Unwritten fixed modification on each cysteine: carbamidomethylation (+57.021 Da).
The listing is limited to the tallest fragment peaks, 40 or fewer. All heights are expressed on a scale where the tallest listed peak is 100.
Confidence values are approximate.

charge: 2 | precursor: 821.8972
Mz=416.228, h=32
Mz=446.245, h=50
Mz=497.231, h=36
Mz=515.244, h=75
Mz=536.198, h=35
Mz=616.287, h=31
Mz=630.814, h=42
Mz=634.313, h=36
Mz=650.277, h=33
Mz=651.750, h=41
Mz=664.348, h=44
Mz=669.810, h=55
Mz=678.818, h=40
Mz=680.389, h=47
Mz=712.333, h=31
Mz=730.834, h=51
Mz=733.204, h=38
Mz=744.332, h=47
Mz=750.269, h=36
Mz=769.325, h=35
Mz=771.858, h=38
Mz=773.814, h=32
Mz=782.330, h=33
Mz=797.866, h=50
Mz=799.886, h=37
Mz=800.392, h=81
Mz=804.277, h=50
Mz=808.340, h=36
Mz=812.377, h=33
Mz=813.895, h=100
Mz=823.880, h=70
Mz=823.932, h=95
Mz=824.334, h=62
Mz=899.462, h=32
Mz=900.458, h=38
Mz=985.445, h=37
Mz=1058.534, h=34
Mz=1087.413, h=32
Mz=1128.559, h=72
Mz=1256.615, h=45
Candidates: {"GSELQTQAKAYFEK(carb)": "25%", "GSELQTQAK(carb)AYFEK": "15%"}
Localization is not certain.
Precursor neutral mass: 1641.780 Da
Ion assignments, taking the likeliest candidate: 497.231 [b_5-H2O]; 515.244 [b_5]; 616.287 [b_6]; 899.462 [y_7]; 1128.559 [y_9]; 1256.615 [y_10]

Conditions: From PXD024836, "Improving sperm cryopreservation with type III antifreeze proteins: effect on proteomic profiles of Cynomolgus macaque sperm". Conditions of this sample: organism: Macaca fascicularis; material: sperm. Protease: trypsin. What were the spectra measured on? timsTOF Pro.